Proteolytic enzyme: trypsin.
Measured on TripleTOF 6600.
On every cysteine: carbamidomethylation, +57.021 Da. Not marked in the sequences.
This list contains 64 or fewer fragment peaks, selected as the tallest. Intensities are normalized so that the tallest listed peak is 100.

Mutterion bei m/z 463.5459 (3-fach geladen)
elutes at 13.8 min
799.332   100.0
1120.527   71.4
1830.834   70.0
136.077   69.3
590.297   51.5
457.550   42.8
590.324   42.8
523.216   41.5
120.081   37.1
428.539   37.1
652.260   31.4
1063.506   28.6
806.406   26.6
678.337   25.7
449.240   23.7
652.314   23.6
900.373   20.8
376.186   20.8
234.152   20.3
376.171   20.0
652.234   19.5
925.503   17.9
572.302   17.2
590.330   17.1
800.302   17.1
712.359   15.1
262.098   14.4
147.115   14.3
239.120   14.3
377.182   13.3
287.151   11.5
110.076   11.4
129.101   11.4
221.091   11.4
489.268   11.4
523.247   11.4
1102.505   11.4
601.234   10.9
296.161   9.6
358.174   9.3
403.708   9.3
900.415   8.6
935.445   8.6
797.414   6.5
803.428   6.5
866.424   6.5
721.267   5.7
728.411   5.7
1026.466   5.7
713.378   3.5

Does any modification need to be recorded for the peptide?
No modifications to list.

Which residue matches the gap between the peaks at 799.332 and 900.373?
Observed 101.041, residue mass 101.048, matched to threonine (T).

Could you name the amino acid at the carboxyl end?
K, lysine.

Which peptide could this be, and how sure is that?
THHLTFECESK [99%]

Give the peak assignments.
147.115  y(1)
234.152  y(2)
523.216  y(4)
652.260  y(5)
799.332  y(6)
900.373  y(7)
239.120  b(2)
376.171  b(3)
489.268  b(4)
590.297  b(5)
866.424  b(7)
1026.466  b(8)
129.101  y(1)-H2O
358.174  b(3)-H2O
572.302  b(5)-H2O
457.550  prec-H2O+++
120.081  immonium F

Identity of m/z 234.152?
At m/z 234.152: y(2), corresponding to the last 2 residues (SK), charge 1+.

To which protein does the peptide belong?
FERM central domain protein (X801_01679, A0A1S8X6S7), residues 218 to 228 (other genes whose proteins hold it: 1).